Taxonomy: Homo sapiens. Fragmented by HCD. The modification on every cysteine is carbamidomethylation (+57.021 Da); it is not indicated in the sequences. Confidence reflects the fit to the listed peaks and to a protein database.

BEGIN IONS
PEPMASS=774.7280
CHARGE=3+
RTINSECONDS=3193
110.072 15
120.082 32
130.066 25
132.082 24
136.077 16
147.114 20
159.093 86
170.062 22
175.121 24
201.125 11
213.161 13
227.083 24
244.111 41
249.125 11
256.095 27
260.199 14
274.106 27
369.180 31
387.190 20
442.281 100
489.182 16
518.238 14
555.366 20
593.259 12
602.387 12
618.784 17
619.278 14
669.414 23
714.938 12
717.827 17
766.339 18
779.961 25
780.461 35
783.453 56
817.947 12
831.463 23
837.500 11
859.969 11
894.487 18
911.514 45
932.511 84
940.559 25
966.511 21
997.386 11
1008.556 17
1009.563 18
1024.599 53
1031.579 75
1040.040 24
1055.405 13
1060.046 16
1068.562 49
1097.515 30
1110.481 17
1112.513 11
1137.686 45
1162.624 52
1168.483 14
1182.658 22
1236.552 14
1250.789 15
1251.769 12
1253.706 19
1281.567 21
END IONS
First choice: WGFDDEANHLLLQNNLPAVR [0.99]
Mods: none | Monoisotopic mass: 2321.1553 Da | Precursor error: +3.0 ppm | Intensity explained: 44% | From protein: T-complex protein 1 subunit epsilon (CCT5, P48643) | Organism: Homo sapiens | Residues whose order the peaks leave open: D4-L10, P17-V19
Ion assignments:
* 110.072 = imm. H
* 120.082 = imm. F
* 159.093 = imm. W
* 175.121 = y1
* 244.111 = b2
* 442.281 = y4
* 555.366 = y5
* 593.259 = b10++
* 669.414 = y6
* 783.453 = y7
* 894.487 = y8-NH3
* 911.514 = y8
* 966.511 = y17++
* 1024.599 = y9
* 1040.040 = y18++
* 1055.405 = b9-NH3
* 1060.046 = y19-NH3++
* 1068.562 = y19++
* 1137.686 = y10
* 1168.483 = b10-NH3
* 1281.567 = b11-NH3